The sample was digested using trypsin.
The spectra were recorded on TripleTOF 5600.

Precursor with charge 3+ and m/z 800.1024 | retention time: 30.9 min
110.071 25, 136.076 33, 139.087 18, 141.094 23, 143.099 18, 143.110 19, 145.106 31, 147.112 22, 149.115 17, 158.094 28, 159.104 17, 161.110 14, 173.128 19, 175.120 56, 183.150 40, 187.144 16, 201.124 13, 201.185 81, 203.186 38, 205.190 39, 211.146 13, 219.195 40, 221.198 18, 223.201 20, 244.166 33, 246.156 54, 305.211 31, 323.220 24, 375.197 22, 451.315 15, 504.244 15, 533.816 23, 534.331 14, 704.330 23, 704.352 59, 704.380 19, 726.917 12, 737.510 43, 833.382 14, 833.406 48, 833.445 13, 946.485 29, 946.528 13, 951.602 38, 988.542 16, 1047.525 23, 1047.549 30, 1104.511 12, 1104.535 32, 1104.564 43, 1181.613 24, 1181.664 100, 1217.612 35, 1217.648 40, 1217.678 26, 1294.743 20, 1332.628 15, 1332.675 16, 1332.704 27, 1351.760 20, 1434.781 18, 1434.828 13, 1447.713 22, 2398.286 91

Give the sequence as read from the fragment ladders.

With m/z 800.1024 and charge 3+, the precursor has a neutral mass of 2397.285 Da.

Series: y; read from: C-terminus; start: water plus a proton (19.018):
y1 175.120: +156.102 = R
y2 246.156: +71.036 = A
y3 375.197: +129.041 = E
y4 504.244: +129.047 = E
y6 704.352: +200.108 = a gap that fits L/I + S, or T + V (order open)
y7 833.406: +129.054 = E
y8 946.485: +113.079 = L/I
y9 1047.525: +101.040 = T
y10 1104.564: +57.039 = G
y11 1217.648: +113.084 = L/I
y12 1332.675: +115.027 = D
y13 1447.713: +115.038 = D
From the last y ion to the whole peptide (MH+): 950.58 = a gap that this step does not resolve

Beginning at a proton (1.007), read the b ions from the N-terminus:
b1 737.510: +736.503 = K(+304.21) with the terminal +304.21
b3 951.602: +214.092 = a gap that fits D + V (order open)
b5 1181.664: +230.062 = a mass that would fit D + D
b6 1294.743: +113.079 = L/I
b7 1351.760: +57.017 = G

These steps get as far as [iTRAQ8plex]-K[iTRAQ8plex]<gap 214.092>DDLGTLE<gap 200.108>EEAR, leaving the gaps open. Mass does not tell L from I, so L stands for either.

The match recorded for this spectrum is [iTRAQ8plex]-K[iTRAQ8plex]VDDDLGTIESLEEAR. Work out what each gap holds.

- VD: calculated 214.095, observed 214.092
- SL: calculated 200.116, observed 200.108
Total: 2397.285 Da calculated, 2397.285 Da from the precursor.

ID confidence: 99%
Ions assigned: 1181.664 (b5); 2398.286 (precursor); 704.352 (y6); 175.120 (y1); 246.156 (y2); 833.406 (y7); 737.510 (b1); 1104.564 (y10); 1217.648 (y11); 951.602 (b3); 305.211 (tag ion); 946.485 (y8); 158.094 (y1-NH3); 1047.525 (y9); 533.816 (b4 2+); 375.197 (y3); 1447.713 (y13); 1294.743 (b6); 1351.760 (b7); 173.128 (int. SL-CO); 1434.781 (b8-H2O); 1332.675 (y12); 504.244 (y4); 201.124 (int. SL); 726.917 (b8 2+)